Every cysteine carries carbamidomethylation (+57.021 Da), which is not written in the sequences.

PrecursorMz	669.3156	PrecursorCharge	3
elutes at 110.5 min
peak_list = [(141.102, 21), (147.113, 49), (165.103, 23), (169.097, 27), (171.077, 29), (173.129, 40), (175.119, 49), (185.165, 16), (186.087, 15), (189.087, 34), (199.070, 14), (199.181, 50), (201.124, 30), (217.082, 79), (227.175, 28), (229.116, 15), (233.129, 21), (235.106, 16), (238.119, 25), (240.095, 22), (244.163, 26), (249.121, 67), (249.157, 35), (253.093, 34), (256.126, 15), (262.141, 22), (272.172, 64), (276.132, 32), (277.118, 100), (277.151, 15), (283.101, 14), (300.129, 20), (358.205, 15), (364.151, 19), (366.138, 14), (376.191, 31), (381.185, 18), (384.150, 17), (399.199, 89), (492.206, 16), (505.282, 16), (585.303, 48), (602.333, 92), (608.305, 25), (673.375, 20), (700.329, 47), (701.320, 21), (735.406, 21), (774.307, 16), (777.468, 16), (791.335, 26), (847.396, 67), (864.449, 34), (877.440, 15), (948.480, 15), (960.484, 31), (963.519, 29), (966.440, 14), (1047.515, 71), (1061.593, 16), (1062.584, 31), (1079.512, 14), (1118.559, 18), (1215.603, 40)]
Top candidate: TDFQQGNPASLFDSVHDK (confidence 99%)
Modifications: none
Precursor error: +3.6 ppm
From protein: Metallo-beta-lactamase domain-containing protein (ethe-1, O17636)
Fragment annotation: 147.113 is y1, 262.141 is y2, 399.199 is y3, 585.303 is y5, 700.329 is y6, 847.396 is y7, 960.484 is y8, 1047.515 is y9, 1118.559 is y10, 1215.603 is y11, 608.305 is y11(2+), 217.082 is b2, 364.151 is b3, 492.206 is b4, 791.335 is b7, 381.185 is y3-18, 199.070 is b2-18, 774.307 is b7-17, 189.087 is a2, 300.129 is internal QGN

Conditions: Species listed for the study: Caenorhabditis elegans and Homo sapiens. The proteins underwent trypsin digestion. Measured on Q Exactive HF (HCD).